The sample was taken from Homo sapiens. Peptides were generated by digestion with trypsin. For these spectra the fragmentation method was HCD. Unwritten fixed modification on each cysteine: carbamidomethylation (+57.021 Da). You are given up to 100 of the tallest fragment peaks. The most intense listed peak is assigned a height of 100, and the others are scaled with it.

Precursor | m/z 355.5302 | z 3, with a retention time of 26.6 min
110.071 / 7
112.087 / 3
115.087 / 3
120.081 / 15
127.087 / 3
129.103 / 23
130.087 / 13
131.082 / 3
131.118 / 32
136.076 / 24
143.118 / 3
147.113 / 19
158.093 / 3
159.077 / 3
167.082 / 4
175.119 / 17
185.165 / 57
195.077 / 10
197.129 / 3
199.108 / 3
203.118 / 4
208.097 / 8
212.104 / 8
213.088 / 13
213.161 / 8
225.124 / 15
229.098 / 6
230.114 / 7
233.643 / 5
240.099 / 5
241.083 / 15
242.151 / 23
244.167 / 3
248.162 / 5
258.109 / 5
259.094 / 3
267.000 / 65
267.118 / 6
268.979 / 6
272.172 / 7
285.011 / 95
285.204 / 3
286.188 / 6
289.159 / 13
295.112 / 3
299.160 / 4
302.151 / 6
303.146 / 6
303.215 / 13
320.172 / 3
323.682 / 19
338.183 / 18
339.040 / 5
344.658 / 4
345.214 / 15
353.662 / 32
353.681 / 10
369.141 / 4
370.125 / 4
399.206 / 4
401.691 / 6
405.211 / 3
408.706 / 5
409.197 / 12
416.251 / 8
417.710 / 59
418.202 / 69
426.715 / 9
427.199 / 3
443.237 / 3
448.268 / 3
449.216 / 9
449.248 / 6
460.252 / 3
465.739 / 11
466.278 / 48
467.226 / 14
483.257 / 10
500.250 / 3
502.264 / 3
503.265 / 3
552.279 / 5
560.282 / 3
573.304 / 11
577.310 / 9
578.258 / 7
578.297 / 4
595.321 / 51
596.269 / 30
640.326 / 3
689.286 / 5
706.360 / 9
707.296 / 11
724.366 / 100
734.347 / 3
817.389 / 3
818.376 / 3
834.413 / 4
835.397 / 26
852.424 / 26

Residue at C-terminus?
K, that is, lysine.

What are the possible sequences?
VLQEEYRK
Probability correct: 99%

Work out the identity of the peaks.
* 724.366 = y5
* 418.202 = y6-NH3++
* 417.710 = y6-H2O++
* 185.165 = a2
* 595.321 = y4
* 466.278 = y3
* 852.424 = y6
* 835.397 = y6-NH3
* 136.076 = immonium Y
* 129.103 = y1-H2O
* 242.151 = LQ internal
* 147.113 = y1
* 241.083 = EE-H2O internal
* 130.087 = y1-NH3
* 303.215 = y2
* 289.159 = y4-H2O++
* 353.681 = y5-H2O++
* 483.257 = y7++
* 577.310 = y4-H2O
* 449.216 = EYR internal
* 426.715 = y6++
* 706.360 = y5-H2O
* 213.161 = b2
* 230.114 = QE-CO internal
* 578.258 = EEYR internal
* 286.188 = y2-NH3
* 449.248 = y3-NH3
* 240.099 = QE-H2O internal
* 258.109 = QE internal
* 233.643 = y3++
* 834.413 = y6-H2O
* 578.297 = y4-NH3
* 112.087 = immonium R-NH3
* 448.268 = y3-H2O
* 320.172 = YR internal
* 259.094 = EE internal
* 285.204 = y2-H2O

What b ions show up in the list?
b2.

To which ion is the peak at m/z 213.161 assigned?
For m/z 213.161, the assignment is b2: the first 2 residues (VL), charge 1+.

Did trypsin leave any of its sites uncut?
Yes, 1; the enzyme did not cut after R7.